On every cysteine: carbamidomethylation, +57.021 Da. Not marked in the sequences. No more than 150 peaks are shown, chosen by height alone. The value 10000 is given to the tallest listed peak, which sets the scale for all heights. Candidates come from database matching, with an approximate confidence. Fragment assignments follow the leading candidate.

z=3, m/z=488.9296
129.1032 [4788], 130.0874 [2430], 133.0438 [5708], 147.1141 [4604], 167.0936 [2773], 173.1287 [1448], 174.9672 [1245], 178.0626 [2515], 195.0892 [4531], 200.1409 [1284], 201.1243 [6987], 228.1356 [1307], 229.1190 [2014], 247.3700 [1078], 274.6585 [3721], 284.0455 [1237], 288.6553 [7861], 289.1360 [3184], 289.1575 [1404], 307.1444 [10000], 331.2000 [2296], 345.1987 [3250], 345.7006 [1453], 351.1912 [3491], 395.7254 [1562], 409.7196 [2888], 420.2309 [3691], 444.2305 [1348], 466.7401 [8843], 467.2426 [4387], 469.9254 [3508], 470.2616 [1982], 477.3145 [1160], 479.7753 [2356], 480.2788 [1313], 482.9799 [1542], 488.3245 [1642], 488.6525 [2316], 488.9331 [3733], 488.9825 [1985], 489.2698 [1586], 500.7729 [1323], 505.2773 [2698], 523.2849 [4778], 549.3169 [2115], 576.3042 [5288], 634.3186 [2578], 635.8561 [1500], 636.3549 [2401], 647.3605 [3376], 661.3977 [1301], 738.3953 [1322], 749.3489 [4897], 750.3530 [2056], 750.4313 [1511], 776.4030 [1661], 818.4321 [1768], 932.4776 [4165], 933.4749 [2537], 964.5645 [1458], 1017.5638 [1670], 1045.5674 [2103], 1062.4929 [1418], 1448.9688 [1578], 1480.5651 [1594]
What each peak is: 147.1141 y1; 307.1444 y2; 420.2309 y3; 647.3605 y5; 776.4030 y6; 635.8561 y10^2+; 469.9254 y11^3+; 195.0892 b2; 351.1912 b3; 576.3042 b5; 288.6553 b5^2+; 345.1987 b6^2+; 818.4321 b7; 409.7196 b7^2+; 932.4776 b8; 466.7401 b8^2+; 1045.5674 b9; 523.2849 b9^2+; 129.1032 y1-H2O; 130.0874 y1-NH3; 289.1360 y2-H2O; 167.0936 a2; 1017.5638 a9; 488.9331 precursor^3+; 200.1409 NL-CO internal; 228.1356 NL internal; 470.2616 LENL internal; 133.0438 imm C(cam); 289.1575 b5^2+ iso1; 345.7006 b6^2+ iso1; 467.2426 b8^2+ iso1; 489.2698 precursor^3+ iso1; 933.4749 b8 iso1
Candidate: GHRPQLENLLCK - 99%
Modified residues: only the fixed ones
Chemical formula: C62H105N21O18S
Precursor mass error: +0.2 ppm
Share of listed intensity explained: 64%
Bond coverage: 10 of 11
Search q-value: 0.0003
Neutral mass: 1463.767 Da
Residues the ladder does not order: P4-Q5

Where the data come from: The protease used was trypsin. Instrument used: Orbitrap Exploris 480. Fragmentation used: HCD.